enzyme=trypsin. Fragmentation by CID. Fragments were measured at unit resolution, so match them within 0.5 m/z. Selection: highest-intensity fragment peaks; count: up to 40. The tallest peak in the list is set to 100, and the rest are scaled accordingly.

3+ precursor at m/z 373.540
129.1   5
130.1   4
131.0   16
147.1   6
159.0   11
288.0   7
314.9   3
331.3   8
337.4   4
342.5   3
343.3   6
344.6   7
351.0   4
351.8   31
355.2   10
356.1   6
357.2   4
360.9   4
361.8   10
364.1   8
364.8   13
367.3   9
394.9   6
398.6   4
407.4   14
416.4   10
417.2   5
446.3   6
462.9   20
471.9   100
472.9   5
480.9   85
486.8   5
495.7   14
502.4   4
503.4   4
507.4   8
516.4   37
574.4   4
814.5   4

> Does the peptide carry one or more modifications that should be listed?
The answer is no.

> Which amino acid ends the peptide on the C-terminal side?
K = lysine.

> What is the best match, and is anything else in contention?
#1 SAEEKKDALK | near certain, 99%

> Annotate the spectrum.
- y1, 147.1
- y3, 331.3
- y4, 446.3
- y5, 574.4
- y6^2+, 351.8
- y7^2+, 416.4
- y8^2+, 480.9
- y9^2+, 516.4
- b2, 159.0
- b3, 288.0
- b7^2+, 394.9
- b9^2+, 486.8
- y1-18, 129.1
- y7-18^2+, 407.4
- y8-18^2+, 471.9
- a2, 131.0

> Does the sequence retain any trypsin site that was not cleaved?
The enzyme failed to cut after K5 and K6, giving a count of 2.

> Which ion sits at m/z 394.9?
The annotation at m/z 394.9 is b7^2+, which stands for the first 7 residues (SAEEKKD), charge 2+.

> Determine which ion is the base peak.
It is y8-18^2+ at m/z 471.9: the last 8 residues (EEKKDALK), charge 2+ after loss of water.